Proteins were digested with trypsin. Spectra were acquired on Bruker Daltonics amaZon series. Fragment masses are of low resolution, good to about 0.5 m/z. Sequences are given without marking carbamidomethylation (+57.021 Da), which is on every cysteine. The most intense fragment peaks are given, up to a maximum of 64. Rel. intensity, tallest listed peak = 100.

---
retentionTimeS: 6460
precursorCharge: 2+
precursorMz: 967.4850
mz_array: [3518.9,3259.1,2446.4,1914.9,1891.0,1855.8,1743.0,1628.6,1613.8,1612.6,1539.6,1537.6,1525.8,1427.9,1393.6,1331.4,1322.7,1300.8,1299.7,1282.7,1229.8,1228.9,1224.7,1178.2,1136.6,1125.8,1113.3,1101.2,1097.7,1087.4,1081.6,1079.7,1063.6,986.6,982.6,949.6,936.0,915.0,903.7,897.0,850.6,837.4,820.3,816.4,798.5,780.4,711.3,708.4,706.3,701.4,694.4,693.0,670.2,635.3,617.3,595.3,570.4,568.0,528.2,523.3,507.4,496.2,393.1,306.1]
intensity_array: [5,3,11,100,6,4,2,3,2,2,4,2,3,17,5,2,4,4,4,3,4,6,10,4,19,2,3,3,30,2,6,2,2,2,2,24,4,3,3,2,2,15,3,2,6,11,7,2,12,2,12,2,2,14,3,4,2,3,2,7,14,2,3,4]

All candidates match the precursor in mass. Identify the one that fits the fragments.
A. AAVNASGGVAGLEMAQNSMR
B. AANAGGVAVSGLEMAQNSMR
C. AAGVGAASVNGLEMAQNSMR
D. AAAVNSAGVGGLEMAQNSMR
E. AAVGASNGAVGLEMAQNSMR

B, AANAGGVAVSGLEMAQNSMR. The matched b and y ions number 14 for A, 17 for B, 14 for C, 14 for D and 14 for E.

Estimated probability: 99%
Peak annotations:
y2 306.1
y3 393.1
y4 507.4
b7-H2O 523.3
b8-NH3 595.3
y5-H2O 617.3
y5 635.3
b9-NH3 694.4
y6 706.3
b9 711.3
b10-H2O 780.4
b10 798.5
y7-NH3 820.3
y7 837.4
y8-NH3 949.6
b13 1097.7
y10 1136.6
b15-NH3 1282.7
b15 1299.7
y12 1322.7
y13 1393.6
b16 1427.9
b18 1628.6
b19-NH3 1743.0